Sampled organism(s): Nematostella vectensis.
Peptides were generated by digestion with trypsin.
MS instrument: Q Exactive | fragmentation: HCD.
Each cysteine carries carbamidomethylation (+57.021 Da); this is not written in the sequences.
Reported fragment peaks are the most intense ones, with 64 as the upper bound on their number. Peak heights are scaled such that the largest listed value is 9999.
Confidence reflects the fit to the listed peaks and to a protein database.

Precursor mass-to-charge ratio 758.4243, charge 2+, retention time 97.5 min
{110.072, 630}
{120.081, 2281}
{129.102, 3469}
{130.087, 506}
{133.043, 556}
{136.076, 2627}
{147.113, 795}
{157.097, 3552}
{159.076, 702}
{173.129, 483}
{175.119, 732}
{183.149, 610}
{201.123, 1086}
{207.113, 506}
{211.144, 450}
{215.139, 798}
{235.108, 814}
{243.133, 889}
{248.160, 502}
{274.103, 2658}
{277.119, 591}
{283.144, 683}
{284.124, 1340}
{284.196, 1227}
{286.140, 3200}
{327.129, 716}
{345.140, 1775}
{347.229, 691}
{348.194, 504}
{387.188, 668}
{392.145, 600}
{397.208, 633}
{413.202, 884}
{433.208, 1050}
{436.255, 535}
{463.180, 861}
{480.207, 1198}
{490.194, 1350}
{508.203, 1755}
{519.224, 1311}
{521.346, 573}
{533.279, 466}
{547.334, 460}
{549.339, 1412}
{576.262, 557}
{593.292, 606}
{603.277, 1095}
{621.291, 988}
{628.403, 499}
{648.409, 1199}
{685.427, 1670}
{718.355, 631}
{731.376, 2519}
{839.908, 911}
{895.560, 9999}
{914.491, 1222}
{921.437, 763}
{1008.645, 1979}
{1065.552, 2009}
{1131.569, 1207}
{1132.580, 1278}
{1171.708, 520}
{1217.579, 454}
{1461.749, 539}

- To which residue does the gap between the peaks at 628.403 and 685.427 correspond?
  The spacing comes out at 57.024. That corresponds to glycine (G), residue mass 57.021.

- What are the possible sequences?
  TGDAYLPLGPAIVTK (99%)

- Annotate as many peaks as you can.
  y1 (147.113); y2 (248.160); y3 (347.229); y6 (628.403); y7 (685.427); y9 (895.560); y10 (1008.645); y11 (1171.708); b2 (159.076); b3 (274.103); b4 (345.140); b5 (508.203); b6 (621.291); y1-H2O (129.102); y1-NH3 (130.087); b4-H2O (327.129); b5-H2O (490.194); b6-H2O (603.277); a5 (480.207); a6 (593.292); internal AIV (284.196); internal AYL (348.194); internal PLGPA (436.255); internal PLGPAI (549.339); imm Y (136.076)

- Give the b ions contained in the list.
  b2, b3, b4, b5 and b6.